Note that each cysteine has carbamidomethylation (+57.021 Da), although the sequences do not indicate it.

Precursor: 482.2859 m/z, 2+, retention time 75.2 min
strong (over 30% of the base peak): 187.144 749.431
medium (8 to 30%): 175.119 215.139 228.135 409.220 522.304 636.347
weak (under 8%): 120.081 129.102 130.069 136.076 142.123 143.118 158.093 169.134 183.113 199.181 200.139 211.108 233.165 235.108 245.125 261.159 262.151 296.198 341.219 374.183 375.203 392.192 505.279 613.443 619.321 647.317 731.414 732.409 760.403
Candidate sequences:
1. TILNIFSR	0.99
Elemental formula: C44H74N12O12
Protein's organism: Treponema denticola
Order taken from the database: T1-I2
Identified fragments: 187.144 a2, 749.431 y6, 636.347 y5, 228.135 internal LN, 215.139 b2, 175.119 y1, 409.220 y3, 522.304 y4, 392.192 y3-NH3, 245.125 y2-NH3, 341.219 internal ILN, 120.081 immonium F, 200.139 internal LN-CO, 619.321 y5-NH3, 262.151 y2, 732.409 y6-NH3, 158.093 y1-NH3, 731.414 y6-H2O, 235.108 internal FS, 505.279 y4-NH3, 375.203 internal NIF, 233.165 internal IF-CO, 261.159 internal IF

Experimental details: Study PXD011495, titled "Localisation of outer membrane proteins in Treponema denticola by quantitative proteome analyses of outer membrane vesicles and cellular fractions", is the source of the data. Organism: Treponema denticola ATCC 35405. Sample conditions: strain: ATCC 35405. Proteins were cut into peptides with trypsin. Spectra were acquired by HCD fragmentation; the instrument was Q Exactive.